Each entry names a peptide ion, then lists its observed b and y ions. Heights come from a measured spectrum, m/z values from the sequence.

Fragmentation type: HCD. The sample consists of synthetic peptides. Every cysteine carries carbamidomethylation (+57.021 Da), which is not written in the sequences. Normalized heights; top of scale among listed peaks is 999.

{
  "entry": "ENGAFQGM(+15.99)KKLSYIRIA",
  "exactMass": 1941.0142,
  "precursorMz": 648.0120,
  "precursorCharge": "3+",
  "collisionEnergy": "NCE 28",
  "peaks": [[203.139, 40, "y2"], [244.093, 181, "b2"], [301.114, 134, "b3"], [359.240, 47, "y3"], [372.151, 89, "b4"], [472.324, 96, "y4"], [482.303, 125, "y8^2"], [546.350, 60, "y9^2"], [610.808, 84, "b11^2"], [619.868, 57, "y10^2"], [635.388, 150, "y5"], [712.408, 296, "y12^2"], [722.420, 587, "y6"], [785.942, 999, "y13^2"], [821.461, 213, "y14^2"], [835.504, 366, "y7"], [849.972, 871, "y15^2"], [906.993, 75, "y16^2"]]
}

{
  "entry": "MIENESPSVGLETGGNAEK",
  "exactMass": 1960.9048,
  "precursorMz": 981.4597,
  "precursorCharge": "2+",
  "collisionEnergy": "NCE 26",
  "peaks": [[147.113, 36, "y1"], [245.132, 137, "b2"], [276.155, 45, "y2"], [347.193, 41, "y3"], [374.174, 107, "b3"], [461.235, 25, "y4"], [488.217, 93, "b4"], [518.257, 46, "y5"], [575.278, 101, "y6"], [617.260, 311, "b5"], [629.817, 86, "y13^2"], [673.333, 38, "y14^2"], [676.326, 204, "y7"], [704.292, 316, "b6"], [737.855, 5, "y15^2"], [794.876, 54, "y16^2"], [801.345, 18, "b7"], [805.369, 189, "y8"], [859.397, 165, "y17^2"], [888.377, 34, "b8"], [915.939, 28, "y18^2"], [918.453, 65, "y9"], [975.474, 774, "y10"], [987.445, 140, "b9"], [1044.467, 18, "b10"], [1074.543, 113, "y11"], [1157.551, 41, "b11"], [1161.575, 66, "y12"], [1258.627, 999, "y13"], [1286.593, 30, "b12"], [1345.659, 419, "y14"], [1387.641, 10, "b13"], [1474.702, 68, "y15"], [1588.745, 44, "y16"], [1717.787, 7, "y17"]]
}

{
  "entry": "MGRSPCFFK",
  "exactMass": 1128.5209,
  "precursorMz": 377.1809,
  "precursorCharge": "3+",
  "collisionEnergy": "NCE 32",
  "peaks": [[147.113, 999, "y1"], [189.069, 9, "b2"], [216.605, 18, "b4^2"], [221.128, 16, "y3^2"], [265.131, 47, "b5^2"], [294.181, 661, "y2"], [345.170, 74, "b3"], [349.670, 49, "y5^2"], [393.186, 15, "y6^2"], [432.202, 101, "b4"], [441.250, 247, "y3"], [471.237, 36, "y7^2"], [499.747, 937, "y8^2"], [601.280, 119, "y4"], [689.286, 84, "b6"], [698.333, 80, "y5"], [785.365, 59, "y6"], [836.354, 18, "b7"]]
}

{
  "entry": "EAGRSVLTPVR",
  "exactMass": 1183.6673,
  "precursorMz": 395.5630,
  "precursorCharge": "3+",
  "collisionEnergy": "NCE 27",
  "peaks": [[175.119, 153, "y1"], [186.124, 200, "y3^2"], [201.087, 8, "b2"], [236.648, 55, "y4^2"], [274.187, 68, "y2"], [293.190, 3, "y5^2"], [300.659, 6, "b6^2"], [371.240, 999, "y3"], [407.725, 4, "b8^2"], [414.210, 5, "b4"], [456.251, 7, "b9^2"], [464.290, 2, "y8^2"], [472.288, 492, "y4"], [492.801, 172, "y9^2"], [501.242, 9, "b5"], [528.320, 112, "y10^2"], [585.372, 234, "y5"], [600.310, 68, "b6"], [684.440, 5, "y6"], [713.394, 49, "b7"], [771.472, 6, "y7"], [814.442, 6, "b8"]]
}

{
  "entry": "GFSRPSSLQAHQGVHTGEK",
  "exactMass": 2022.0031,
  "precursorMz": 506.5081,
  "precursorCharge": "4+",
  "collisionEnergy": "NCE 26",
  "peaks": [[147.113, 70, "y1"], [205.097, 64, "b2"], [243.129, 13, "y7^3"], [286.145, 20, "y5^2"], [316.661, 13, "b6^2"], [355.181, 15, "y10^3"], [416.719, 17, "b8^2"], [428.220, 29, "y8^2"], [434.225, 63, "y4"], [435.562, 33, "y12^3"], [480.749, 26, "b9^2"], [496.749, 97, "y9^2"], [516.267, 23, "b10^2"], [530.603, 34, "b15^3"], [532.268, 161, "y10^2"], [564.285, 26, "b16^3"], [571.283, 17, "y5"], [577.968, 33, "y16^3"], [583.292, 15, "b17^3"], [596.297, 104, "y11^2"], [606.978, 999, "y17^3"], [626.306, 48, "b18^3"], [632.315, 42, "b6"], [652.839, 35, "y12^2"], [677.337, 19, "b13^2"], [719.347, 84, "b7"], [726.871, 57, "b14^2"], [727.373, 80, "y7"], [739.871, 15, "y14^2"], [788.397, 36, "y15^2"], [832.431, 77, "b8"], [855.432, 38, "y8"]]
}

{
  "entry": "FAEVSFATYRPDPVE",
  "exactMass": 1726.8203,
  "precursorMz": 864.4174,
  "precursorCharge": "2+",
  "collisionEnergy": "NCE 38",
  "peaks": [[148.060, 23, "y1"], [219.113, 999, "b2"], [247.129, 24, "y2"], [344.182, 177, "y3"], [348.155, 481, "b3"], [447.224, 29, "b4"], [459.209, 26, "y4"], [524.259, 13, "y9^2"], [534.256, 19, "b5"], [556.261, 104, "y5"], [635.317, 9, "b11^2"], [681.324, 7, "b6"], [712.362, 57, "y6"], [875.426, 90, "y7"], [976.473, 149, "y8"], [1047.510, 214, "y9"], [1172.573, 16, "b10"], [1194.579, 147, "y10"], [1281.611, 323, "y11"], [1380.679, 75, "y12"], [1384.653, 22, "b12"], [1509.722, 26, "y13"]]
}

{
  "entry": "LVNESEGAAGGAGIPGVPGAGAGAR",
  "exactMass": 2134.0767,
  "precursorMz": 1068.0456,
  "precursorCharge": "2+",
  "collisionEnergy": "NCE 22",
  "peaks": [[175.119, 16, "y1"], [213.160, 6, "b2"], [303.178, 22, "y3"], [327.203, 12, "b3"], [374.215, 7, "y4"], [431.236, 31, "y5"], [456.245, 12, "b4"], [559.295, 9, "y7"], [656.347, 544, "y8"], [672.320, 26, "b6"], [729.341, 12, "b7"], [755.416, 10, "y9"], [800.378, 63, "b8"], [812.437, 11, "y10"], [840.427, 13, "y21^2"], [871.416, 86, "b9"], [904.948, 10, "y22^2"], [909.490, 999, "y11"], [928.437, 33, "b10"], [961.969, 31, "y23^2"], [985.458, 27, "b11"], [1022.574, 33, "y12"], [1056.496, 80, "b12"], [1079.596, 120, "y13"], [1113.517, 85, "b13"], [1150.633, 26, "y14"], [1207.654, 47, "y15"], [1226.601, 377, "b14"], [1264.676, 142, "y16"], [1335.713, 78, "y17"], [1406.750, 22, "y18"], [1463.771, 54, "y19"], [1479.744, 149, "b17"], [1592.814, 13, "y20"], [1679.846, 10, "y21"]]
}

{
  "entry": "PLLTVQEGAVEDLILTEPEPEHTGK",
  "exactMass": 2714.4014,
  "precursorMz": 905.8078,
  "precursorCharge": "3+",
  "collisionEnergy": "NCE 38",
  "peaks": [[147.113, 88, "y1"], [204.134, 72, "y2"], [211.144, 544, "b2"], [305.182, 153, "y3"], [324.228, 194, "b3"], [334.672, 35, "y6^2"], [425.276, 126, "b4"], [442.241, 383, "y4"], [447.719, 54, "y8^2"], [524.344, 140, "b5"], [571.283, 72, "y5"], [652.403, 168, "b6"], [668.336, 999, "y6"], [781.445, 129, "b7"], [797.379, 68, "y7"], [838.467, 114, "b8"], [894.432, 831, "y8"], [909.504, 398, "b9"], [1008.572, 166, "b10"], [1023.474, 83, "y9"], [1124.522, 271, "y10"], [1137.615, 48, "b11"], [1237.606, 219, "y11"], [1252.642, 434, "b12"], [1350.690, 85, "y12"], [1365.726, 50, "b13"]]
}